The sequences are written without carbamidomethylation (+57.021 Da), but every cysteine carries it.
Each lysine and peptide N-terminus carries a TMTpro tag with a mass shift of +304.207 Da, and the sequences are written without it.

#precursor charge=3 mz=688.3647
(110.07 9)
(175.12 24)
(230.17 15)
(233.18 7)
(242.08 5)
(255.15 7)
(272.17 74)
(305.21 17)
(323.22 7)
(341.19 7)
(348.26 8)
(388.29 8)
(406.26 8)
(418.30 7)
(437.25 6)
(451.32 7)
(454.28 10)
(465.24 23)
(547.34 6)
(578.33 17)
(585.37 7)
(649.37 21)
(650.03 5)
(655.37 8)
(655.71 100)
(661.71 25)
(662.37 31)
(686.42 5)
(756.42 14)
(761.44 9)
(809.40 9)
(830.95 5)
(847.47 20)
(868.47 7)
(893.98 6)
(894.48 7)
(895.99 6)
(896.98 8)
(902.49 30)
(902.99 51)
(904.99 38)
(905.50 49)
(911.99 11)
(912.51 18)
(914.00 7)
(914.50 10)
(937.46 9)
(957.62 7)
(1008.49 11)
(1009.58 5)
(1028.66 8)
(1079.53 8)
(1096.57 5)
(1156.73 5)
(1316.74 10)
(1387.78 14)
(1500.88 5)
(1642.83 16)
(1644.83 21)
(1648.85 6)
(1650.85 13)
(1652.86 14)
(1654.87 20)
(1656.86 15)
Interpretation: CIACQAAKLS(ph)PR
Certainty: near certain, 99%
Modifications: phosphorylation on S10
Formula: C72[13C]14H150N21[15N]4O26PS2
Mass error: +0.4 ppm
Matched intensity: 43%
Bond coverage: 10 of 11
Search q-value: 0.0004
From protein: Nuclear pore complex protein Nup153 (NUP153, P49790)
Neutral mass: 2062.072 Da
Residues the ladder does not order: L9-S10
Fragment matches:
(110.07 9) (unassigned)
(175.12 24) (y1)
(230.17 15) (unassigned)
(233.18 7) (unassigned)
(242.08 5) (unassigned)
(255.15 7) (y2-17)
(272.17 74) (y2)
(305.21 17) (cleaved tag)
(323.22 7) (unassigned)
(341.19 7) (y3-98)
(348.26 8) (unassigned)
(388.29 8) (unassigned)
(406.26 8) (unassigned)
(418.30 7) (unassigned)
(437.25 6) (a1)
(451.32 7) (unassigned)
(454.28 10) (y4-98)
(465.24 23) (b1)
(547.34 6) (unassigned)
(578.33 17) (b2)
(585.37 7) (unassigned)
(649.37 21) (b3)
(650.03 5) (unassigned)
(655.37 8) (unassigned)
(655.71 100) (precursor-98^3)
(661.71 25) (unassigned)
(662.37 31) (unassigned)
(686.42 5) (unassigned)
(756.42 14) (b8^2)
(761.44 9) (unassigned)
(809.40 9) (b4)
(830.95 5) (unassigned)
(847.47 20) (b10-98^2)
(868.47 7) (unassigned)
(893.98 6) (unassigned)
(894.48 7) (unassigned)
(895.99 6) (unassigned)
(896.98 8) (unassigned)
(902.49 30) (unassigned)
(902.99 51) (unassigned)
(904.99 38) (unassigned)
(905.50 49) (unassigned)
(911.99 11) (unassigned)
(912.51 18) (unassigned)
(914.00 7) (unassigned)
(914.50 10) (unassigned)
(937.46 9) (b5)
(957.62 7) (y6-98)
(1008.49 11) (b6)
(1009.58 5) (unassigned)
(1028.66 8) (y7-98)
(1079.53 8) (b7)
(1096.57 5) (unassigned)
(1156.73 5) (unassigned)
(1316.74 10) (y9-98)
(1387.78 14) (y10-98)
(1500.88 5) (y11-98)
(1642.83 16) (unassigned)
(1644.83 21) (unassigned)
(1648.85 6) (unassigned)
(1650.85 13) (unassigned)
(1652.86 14) (unassigned)
(1654.87 20) (unassigned)
(1656.86 15) (unassigned)

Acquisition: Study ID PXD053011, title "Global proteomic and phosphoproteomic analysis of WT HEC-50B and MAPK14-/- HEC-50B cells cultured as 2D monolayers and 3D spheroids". The analysed material came from Homo sapiens. Conditions of this sample: strain: HEC-50B; material: cells; time: 12 days culture; extract: phosphopeptides (Fe-NTA enrichment); mixed conditions: wild type and MAPK14 knockout, 2D monolayer and 3D spheroid; fraction: 2. The protease used was trypsin. Spectra were acquired by HCD fragmentation; the instrument was Orbitrap Exploris 480.